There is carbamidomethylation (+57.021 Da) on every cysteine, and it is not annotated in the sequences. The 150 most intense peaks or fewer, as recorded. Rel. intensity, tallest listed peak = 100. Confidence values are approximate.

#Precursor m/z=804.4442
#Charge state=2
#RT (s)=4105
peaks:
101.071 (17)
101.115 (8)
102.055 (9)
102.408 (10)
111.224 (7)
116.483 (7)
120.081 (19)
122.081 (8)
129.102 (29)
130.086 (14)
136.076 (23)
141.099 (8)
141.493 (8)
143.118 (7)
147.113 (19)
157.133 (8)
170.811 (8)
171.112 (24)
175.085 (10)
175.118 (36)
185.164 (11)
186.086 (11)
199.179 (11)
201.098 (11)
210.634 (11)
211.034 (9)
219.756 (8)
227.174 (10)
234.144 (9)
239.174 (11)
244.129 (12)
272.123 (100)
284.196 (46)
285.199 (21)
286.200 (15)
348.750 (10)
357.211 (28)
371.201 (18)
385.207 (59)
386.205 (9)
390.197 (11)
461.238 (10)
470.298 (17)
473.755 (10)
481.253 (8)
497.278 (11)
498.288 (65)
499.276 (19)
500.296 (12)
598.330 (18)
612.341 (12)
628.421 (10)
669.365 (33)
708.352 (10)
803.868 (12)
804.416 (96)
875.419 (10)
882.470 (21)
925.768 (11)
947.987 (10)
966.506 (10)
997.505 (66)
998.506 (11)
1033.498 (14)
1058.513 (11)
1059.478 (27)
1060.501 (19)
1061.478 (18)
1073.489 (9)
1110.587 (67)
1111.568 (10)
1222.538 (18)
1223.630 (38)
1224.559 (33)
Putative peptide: GDVILIDNVAVQHSK, 99%
Elemental formula: C70H118N20O23
Calculated mass: 1606.8679 Da
Mass error: +3.7 ppm
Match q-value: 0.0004
Measured neutral mass: 1606.874 Da
Order taken from the database: G1-V3, N8-V9, V11-Q12
Labelled peaks: 272.123 = b3 | 1110.587 = y10 | 997.505 = y9 | 498.288 = b5 | 385.207 = b4 | 669.365 = y6 | 129.102 = y1-H2O | 357.211 = a4 | 882.470 = y8 | 147.113 = y1 | 371.201 = y3 | 598.330 = y5 | 101.071 = Imm-Q | 470.298 = a5 | 130.086 = y1-NH3 | 612.341 = y11++ | 244.129 = a3 | 998.506 = y9 iso1 | 234.144 = y2 | 481.253 = y4-H2O

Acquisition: The analysed material came from Marchantia polymorpha. Sample details: run type: fraction series; material: thallus with rhizoids; pooled conditions: Tak-1, Tak-2, Mpfer-1, Mpmri-1; extract: strong cation exchange fractionation; fraction: SCX fraction 6. Protease used: trypsin. The mass spectrometer used was Q Exactive Plus, with HCD as the fragmentation method.